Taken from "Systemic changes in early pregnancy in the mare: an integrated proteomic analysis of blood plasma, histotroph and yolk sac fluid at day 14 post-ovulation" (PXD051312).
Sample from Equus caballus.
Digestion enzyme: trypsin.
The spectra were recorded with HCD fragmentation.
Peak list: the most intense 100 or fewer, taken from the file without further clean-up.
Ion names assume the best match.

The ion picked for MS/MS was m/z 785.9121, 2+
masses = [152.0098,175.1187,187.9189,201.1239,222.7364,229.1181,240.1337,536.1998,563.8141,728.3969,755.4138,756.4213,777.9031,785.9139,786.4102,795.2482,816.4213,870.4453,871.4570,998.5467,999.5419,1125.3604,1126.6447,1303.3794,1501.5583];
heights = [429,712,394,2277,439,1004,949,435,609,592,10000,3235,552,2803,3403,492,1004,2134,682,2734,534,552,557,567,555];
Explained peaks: 175.1187 -> y1 +R; 755.4138 -> y6; 870.4453 -> y7 +D; 998.5467 -> y8 +K; 1126.6447 -> y9 +K; 563.8141 -> y9++; 728.3969 -> y12++ +LSE; 229.1181 -> b2 +DL; 816.4213 -> b7; 201.1239 -> a2; 785.9139 -> prec++; 756.4213 -> y6 M+1; 786.4102 -> prec++ M+1; 999.5419 -> y8 M+1
Call: DLSEKKDPNQQLR (confidence 99%)
Mods: none
Monoisotopic mass: 1569.8111 Da
Organism: Equus caballus
Observed mass: 1569.810 Da
Stretches of unproven order: S3-E4, P8-L12